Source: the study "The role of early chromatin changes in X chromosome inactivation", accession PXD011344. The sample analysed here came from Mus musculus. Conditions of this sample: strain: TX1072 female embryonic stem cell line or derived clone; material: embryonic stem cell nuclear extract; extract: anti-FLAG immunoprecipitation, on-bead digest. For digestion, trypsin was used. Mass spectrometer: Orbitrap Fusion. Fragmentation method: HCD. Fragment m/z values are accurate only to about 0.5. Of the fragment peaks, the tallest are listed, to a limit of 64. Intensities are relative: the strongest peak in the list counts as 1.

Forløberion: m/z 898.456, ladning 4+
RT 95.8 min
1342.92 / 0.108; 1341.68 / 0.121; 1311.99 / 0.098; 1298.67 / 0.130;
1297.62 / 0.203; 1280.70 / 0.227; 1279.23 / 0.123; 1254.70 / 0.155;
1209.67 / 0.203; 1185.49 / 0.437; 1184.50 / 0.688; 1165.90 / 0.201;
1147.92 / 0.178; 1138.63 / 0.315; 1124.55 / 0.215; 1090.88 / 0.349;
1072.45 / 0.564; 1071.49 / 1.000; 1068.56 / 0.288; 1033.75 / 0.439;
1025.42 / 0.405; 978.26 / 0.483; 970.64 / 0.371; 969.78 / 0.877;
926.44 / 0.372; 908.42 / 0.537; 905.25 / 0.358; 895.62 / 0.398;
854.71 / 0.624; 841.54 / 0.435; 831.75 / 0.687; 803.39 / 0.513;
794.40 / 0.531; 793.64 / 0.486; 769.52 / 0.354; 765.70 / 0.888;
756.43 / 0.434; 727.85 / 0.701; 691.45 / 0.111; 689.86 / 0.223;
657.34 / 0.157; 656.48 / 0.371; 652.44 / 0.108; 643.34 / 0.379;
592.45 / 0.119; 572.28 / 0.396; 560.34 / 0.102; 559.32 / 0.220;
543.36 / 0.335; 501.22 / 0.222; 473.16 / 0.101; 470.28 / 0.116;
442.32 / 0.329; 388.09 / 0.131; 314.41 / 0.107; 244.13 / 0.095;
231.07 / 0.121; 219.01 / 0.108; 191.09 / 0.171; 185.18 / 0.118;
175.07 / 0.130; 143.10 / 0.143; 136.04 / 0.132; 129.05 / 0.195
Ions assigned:
1071.49	y8
765.70	b20^3
969.78	b17^2
727.85	b19^3
1184.50	y9
854.71	b15^2
1072.45	y8 isotope
908.42	y7
803.39	b21^3
793.64	y6
1033.75	b18^2
1185.49	y9 isotope
905.25	b16^2
769.52	b13^2
1090.88	b19^2
1280.70	y10-17
559.32	y4
1297.62	y10
1147.92	b20^2
136.04	imm. Y
175.07	y1
1298.67	y10 isotope
314.41	b6^2
560.34	y4 isotope
Interpretation: LDGGRQQWRPVLMAVTEKDLLLYDCMPWTR - almost certain
Formula: C160H252N44O44S3 | Monoisotopic mass: 3589.7996 Da | Matched intensity: 51% | Bond coverage: 14 of 29 | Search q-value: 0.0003 | Species: Mus musculus | Measured neutral mass: 3589.795 Da | Residues the ladder does not order: L1-Q6, Q7-M13, A14-V15, C25-M26, P27-T29